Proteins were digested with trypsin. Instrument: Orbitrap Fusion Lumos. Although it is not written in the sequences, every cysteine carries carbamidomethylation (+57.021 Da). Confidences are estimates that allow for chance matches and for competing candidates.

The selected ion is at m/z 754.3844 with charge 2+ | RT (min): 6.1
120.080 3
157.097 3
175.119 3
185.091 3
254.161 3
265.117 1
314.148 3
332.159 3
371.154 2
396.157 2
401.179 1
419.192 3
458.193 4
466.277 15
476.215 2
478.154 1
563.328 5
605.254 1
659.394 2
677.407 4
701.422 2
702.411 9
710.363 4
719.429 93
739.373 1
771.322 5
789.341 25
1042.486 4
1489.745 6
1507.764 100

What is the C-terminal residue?
Arginine, written R.

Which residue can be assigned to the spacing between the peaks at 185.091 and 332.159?
Taking the difference yields 147.068, in agreement with phenylalanine (F), residue mass 147.068.

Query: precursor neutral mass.
Neutral mass: 1506.754 Da; formula: (m/z − 1.00728) × 2.

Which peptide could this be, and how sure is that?
SPFSGPTDPRPPPR
Estimated confidence: secure, 99%

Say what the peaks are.
1507.764 [precursor], 719.429 [y6], 789.341 [b8], 466.277 [y4], 771.322 [b8-18], 1042.486 [b10], 332.159 [b3], 185.091 [b2], 175.119 [y1], 419.192 [b4], 120.080 [imm F], 254.161 [y2-18], 314.148 [b3-18], 157.097 [a2], 371.154 [int. GPTD], 476.215 [b5], 401.179 [b4-18]

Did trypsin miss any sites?
Zero missed sites.

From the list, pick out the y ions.
y1, y4 and y6.

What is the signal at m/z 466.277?
At m/z 466.277: y4, corresponding to the last 4 residues (PPPR), charge 1+.